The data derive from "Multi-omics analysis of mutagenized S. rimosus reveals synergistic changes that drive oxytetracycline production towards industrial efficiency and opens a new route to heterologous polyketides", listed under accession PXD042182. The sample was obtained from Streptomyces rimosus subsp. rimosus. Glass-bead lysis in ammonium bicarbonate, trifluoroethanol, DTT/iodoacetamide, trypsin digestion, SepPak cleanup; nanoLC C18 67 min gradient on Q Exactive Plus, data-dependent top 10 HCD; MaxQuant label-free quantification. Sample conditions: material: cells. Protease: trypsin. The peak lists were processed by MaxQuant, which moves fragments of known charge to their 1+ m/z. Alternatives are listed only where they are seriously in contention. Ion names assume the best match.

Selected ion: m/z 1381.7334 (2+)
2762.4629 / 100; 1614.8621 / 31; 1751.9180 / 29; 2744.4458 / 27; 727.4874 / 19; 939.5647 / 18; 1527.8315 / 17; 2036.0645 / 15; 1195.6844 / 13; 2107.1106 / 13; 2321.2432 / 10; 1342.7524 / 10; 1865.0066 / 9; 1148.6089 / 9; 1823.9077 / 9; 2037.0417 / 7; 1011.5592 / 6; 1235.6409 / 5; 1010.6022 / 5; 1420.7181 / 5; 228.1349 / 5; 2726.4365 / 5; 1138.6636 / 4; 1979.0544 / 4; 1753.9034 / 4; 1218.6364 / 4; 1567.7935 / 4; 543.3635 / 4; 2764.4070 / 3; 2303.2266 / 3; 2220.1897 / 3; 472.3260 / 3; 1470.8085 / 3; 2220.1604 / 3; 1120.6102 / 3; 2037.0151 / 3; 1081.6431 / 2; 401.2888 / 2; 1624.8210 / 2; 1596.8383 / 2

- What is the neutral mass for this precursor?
  Neutral mass: 2761.452 Da; formula: (m/z − 1.00728) × 2.

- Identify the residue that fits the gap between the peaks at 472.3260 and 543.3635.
  The gap equals 71.0375 and corresponds to alanine (A), which has a residue mass of 71.0371.

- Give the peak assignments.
  m/z 401.29: y3 +LIR
m/z 472.33: y4 +A
m/z 543.36: y5 +A
m/z 727.49: y7 +AL
m/z 939.56: y9 +PD
m/z 1010.60: y10 +A
m/z 1081.64: y11 +A
m/z 1138.66: y12 +G
m/z 1195.68: y13 +G
m/z 1342.75: y14 +F
m/z 1470.81: y15 +Q
m/z 1527.83: y16 +G
m/z 1614.86: y17 +S
m/z 1751.92: y18 +H
m/z 1865.01: y19 +L
m/z 1979.05: y20 +N
m/z 2036.06: y21 +G
m/z 2107.11: y22 +A
m/z 2220.19: y23 +L
m/z 2321.24: y24 +T
m/z 1218.64: y25++ +D
m/z 228.13: b2 +VQ
m/z 1011.56: b10
m/z 1148.61: b11 +H
m/z 1235.64: b12 +S
m/z 1420.72: b14 +GQ
m/z 1567.79: b15 +F
m/z 1624.82: b16 +G
m/z 1823.91: b19 +GAA
m/z 2303.23: y24-H2O
m/z 1120.61: a11
m/z 2762.46: p

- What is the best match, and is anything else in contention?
  VQVDTLAGNLHSGQFGGAAPDALAALIR
Assignment confidence: high

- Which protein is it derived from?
  Succinyl-diaminopimelate desuccinylase (dapE5, A0ABY3ZD73), residues 206 to 233.

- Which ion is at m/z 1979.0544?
  At m/z 1979.0544: y20, corresponding to the last 20 residues (NLHSGQFGGAAPDALAALIR), charge 1+.

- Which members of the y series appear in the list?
  y3, y4, y5, y7, y9, y10, y11, y12, y13, y14, y15, y16, y17, y18, y19, y20, y21, y22, y23, y24 and y25.

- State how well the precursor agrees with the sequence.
  We calculate m/z 1381.7328, so the error is +0.4 ppm.